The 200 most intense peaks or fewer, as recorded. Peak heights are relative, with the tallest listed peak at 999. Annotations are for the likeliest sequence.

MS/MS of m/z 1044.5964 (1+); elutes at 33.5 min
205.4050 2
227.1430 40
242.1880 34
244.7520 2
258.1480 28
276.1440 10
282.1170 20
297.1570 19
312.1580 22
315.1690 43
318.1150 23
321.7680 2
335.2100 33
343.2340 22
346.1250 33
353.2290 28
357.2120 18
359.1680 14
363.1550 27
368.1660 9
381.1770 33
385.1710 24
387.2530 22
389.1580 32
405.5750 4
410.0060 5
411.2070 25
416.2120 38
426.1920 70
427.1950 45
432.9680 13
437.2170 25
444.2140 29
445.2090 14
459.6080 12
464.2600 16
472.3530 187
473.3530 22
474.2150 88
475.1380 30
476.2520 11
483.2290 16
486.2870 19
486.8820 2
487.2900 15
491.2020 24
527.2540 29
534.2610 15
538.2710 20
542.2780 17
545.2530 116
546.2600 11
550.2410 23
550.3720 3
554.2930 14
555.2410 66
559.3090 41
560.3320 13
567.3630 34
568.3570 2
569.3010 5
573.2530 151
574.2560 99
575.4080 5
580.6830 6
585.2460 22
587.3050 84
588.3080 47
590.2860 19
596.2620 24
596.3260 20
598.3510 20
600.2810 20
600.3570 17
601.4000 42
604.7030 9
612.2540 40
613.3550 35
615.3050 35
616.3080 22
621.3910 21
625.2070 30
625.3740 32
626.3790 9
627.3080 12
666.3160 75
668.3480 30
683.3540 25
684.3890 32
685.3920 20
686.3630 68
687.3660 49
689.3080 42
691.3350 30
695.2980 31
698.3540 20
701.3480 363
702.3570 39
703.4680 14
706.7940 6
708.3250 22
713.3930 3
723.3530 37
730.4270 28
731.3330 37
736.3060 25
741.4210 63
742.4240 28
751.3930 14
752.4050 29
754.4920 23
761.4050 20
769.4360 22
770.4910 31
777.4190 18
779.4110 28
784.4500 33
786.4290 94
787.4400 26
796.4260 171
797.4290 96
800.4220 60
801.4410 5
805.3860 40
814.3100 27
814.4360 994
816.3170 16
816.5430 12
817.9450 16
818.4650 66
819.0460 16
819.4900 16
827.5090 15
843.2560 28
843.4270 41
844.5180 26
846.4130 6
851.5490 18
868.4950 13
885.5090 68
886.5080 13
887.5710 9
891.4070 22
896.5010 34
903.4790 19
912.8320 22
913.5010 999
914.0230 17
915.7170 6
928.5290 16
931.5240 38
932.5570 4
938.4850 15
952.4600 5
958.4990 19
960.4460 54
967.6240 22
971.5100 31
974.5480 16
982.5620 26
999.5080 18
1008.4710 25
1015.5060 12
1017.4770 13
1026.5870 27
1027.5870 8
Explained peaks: 472.3530 [y4], 601.4000 [y5 +E], 730.4270 [y6 +E], 315.1690 [b3 +VQS], 444.2140 [b4 +E], 573.2530 [b5 +E], 701.3480 [b6 +K], 814.4360 [b7 +L], 913.5010 [b8 +V], 713.3930 [y6-NH3], 928.5290 [y8-NH3], 426.1920 [b4-H2O], 555.2410 [b5-H2O], 683.3540 [b6-H2O], 796.4260 [b7-H2O], 896.5010 [b8-NH3], 416.2120 [a4], 545.2530 [a5], 885.5090 [a8], 1026.5870 [p-H2O], 242.1880 [internal KL], 258.1480 [internal EK], 346.1250 [internal SEE], 474.2150 [internal SEEK], 473.3530 [y4 isotope], 546.2600 [a5 isotope], 574.2560 [b5 isotope], 702.3570 [b6 isotope], 797.4290 [b7-H2O isotope], 886.5080 [a8 isotope], 1027.5870 [p-H2O isotope]
Call: VQSEEKLVI - 99%
Molecular formula: C46H81N11O16
Monoisotopic mass: 1043.5863 Da
Precursor error: +2.7 ppm
Matched intensity: 55%
Bond coverage: 6 of 8
From protein: Exocyst complex component 4 (EXOC4, Q96A65)
Protein's organism: Homo sapiens
Neutral mass: 1043.589 Da

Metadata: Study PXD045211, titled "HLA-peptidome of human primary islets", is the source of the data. organism=Homo sapiens. Sample details: material: pancreatic islets; clinical group: non-diabetic donor; treatment: none (untreated); extract: HLA class I-bound peptides (W6/32 immunoprecipitation). The experiment did not involve protease digestion of the sample. Spectrometer: timsTOF SCP.